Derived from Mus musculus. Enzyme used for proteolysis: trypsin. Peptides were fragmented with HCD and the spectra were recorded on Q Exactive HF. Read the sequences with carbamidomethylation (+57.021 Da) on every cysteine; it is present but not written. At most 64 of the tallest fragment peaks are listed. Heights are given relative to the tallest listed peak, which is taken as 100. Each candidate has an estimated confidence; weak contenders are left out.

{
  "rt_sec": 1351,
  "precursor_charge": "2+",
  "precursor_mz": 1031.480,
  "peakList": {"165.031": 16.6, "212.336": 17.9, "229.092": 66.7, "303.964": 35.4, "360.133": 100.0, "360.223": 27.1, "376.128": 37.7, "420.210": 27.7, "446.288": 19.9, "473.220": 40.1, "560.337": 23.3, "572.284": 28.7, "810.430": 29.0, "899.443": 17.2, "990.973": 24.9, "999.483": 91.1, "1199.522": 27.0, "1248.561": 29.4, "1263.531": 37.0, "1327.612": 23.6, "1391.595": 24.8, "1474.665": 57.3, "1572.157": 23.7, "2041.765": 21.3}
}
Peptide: NNMIVVQGDKHQM(ox)MSEGK
How sure: possible, 45%
Not ruled out: NNMIVVQGDKHQMM(ox)SEGK (possible, 45%)
Precursor neutral mass: 2060.945 Da
Assigned peaks under the best match: 360.133 b_3, 999.483 precursor-CH4SO++, 229.092 b_2, 473.220 b_4, 1263.531 y_11, 572.284 b_5, 420.210 y_4, 1391.595 y_12